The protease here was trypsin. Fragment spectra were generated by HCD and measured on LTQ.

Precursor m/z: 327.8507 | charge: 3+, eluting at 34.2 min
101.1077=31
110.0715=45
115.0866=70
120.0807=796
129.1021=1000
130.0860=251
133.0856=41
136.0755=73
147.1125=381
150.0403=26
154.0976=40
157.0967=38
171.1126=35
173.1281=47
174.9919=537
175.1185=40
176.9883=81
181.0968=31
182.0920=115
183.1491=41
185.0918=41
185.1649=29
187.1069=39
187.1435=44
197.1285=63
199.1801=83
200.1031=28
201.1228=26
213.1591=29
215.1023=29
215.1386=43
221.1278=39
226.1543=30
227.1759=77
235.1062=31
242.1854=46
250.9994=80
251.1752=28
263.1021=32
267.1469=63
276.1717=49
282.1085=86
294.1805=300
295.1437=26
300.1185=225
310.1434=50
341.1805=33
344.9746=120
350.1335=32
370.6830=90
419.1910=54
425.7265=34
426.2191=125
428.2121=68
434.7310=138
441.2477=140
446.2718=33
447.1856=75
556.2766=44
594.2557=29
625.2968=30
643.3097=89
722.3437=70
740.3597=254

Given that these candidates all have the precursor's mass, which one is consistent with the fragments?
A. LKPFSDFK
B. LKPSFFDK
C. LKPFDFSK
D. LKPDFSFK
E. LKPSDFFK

The peptide is LKPSDFFK (E). Ion types: b and y; matched: 7 for A, 7 for B, 6 for C, 7 for D and 10 for E.

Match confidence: 99%
Annotation: immonium K 101.1077, immonium F 120.0807, y1-H2O 129.1021, y1-NH3 130.0860, y1 147.1125, PS-CO internal 157.0967, PS internal 185.0918, y3 2+ 221.1278, KP internal 226.1543, DF-CO internal 235.1062, b2 242.1854, DF internal 263.1021, FF-CO internal 267.1469, y2-H2O 276.1717, PSD-H2O internal 282.1085, y2 294.1805, FF internal 295.1437, PSD internal 300.1185, SDF internal 350.1335, y6 2+ 370.6830, y7-H2O 2+ 425.7265, y7-NH3 2+ 426.2191, KPSD internal 428.2121, y7 2+ 434.7310, y3 441.2477, PSDF internal 447.1856, y4 556.2766, PSDFF internal 594.2557, y5-H2O 625.2968, y5 643.3097, y6-H2O 722.3437, y6 740.3597